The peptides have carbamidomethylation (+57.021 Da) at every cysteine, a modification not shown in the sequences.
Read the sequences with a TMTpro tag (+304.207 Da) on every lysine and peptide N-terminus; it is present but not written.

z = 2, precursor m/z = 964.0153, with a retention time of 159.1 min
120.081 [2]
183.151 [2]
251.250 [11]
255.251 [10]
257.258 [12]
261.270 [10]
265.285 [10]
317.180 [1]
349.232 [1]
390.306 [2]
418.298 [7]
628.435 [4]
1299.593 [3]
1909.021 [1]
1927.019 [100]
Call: LPLPYGFSAMQGWR
Est. probability: 0.60
Could also be: none of these (prob. 0.40)
Observed mass: 1926.016 Da
Fragment matches:
1299.593,y11
418.298,b1 +L
628.435,b3 +PL
390.306,a1
1927.019,parent
120.081,imm(F)

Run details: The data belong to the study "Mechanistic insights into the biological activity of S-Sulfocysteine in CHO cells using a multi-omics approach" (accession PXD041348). Taxonomy: Cricetulus griseus. Conditions of this sample: run type: fraction series; strain: CHO-K1 GS; material: cells; extract: tryptic peptides, high pH reversed-phase fraction; fraction: fraction 4. Digestion of the proteins employed trypsin. Spectra from timsTOF Pro.